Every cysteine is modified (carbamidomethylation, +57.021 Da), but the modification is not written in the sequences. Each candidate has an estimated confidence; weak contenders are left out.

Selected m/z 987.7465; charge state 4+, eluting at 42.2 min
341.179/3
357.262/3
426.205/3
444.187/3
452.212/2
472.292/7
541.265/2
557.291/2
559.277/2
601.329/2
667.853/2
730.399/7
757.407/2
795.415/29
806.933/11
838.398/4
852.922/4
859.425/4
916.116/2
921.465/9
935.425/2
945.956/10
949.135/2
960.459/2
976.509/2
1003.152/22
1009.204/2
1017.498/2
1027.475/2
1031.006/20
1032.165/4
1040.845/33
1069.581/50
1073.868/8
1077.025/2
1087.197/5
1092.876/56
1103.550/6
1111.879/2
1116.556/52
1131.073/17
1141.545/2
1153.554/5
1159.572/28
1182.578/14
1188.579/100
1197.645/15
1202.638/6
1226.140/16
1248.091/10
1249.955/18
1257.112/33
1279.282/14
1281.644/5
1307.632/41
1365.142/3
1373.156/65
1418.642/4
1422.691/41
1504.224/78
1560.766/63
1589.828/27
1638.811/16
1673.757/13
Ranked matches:
1) ISALSEAGVIYVMTHDSIGLGEDGPTHQPIEHIASFR - 99%
Elemental formula: C174H271N47O56S
Precursor error: +1.1 ppm
Explained intensity: 82%
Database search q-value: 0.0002
Observed mass: 3946.957 Da
Marked peaks:
667.853: y11 2+
730.399: y6
795.415: y14 2+
852.922: y15 2+
945.956: y17 2+
960.459: b28 3+
1003.152: y27 3+
1031.006: y19 2+
1040.845: y28 3+
1069.581: y9
1073.868: y29 3+
1092.876: y30 3+
1116.556: y31 3+
1131.073: y21 2+
1159.572: y32 3+
1188.579: y22 2+
1197.645: y10
1249.955: y35 3+
1257.112: b25 2+
1307.632: b26 2+
1373.156: y25 2+
1422.691: y26 2+
1504.224: y27 2+
1560.766: y28 2+
1589.828: y14
1638.811: y30 2+

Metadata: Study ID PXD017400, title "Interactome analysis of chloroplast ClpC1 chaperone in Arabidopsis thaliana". In terms of species, the sample is from Arabidopsis thaliana. Digestion was done with trypsin. Mass spectrometer used: Q Exactive.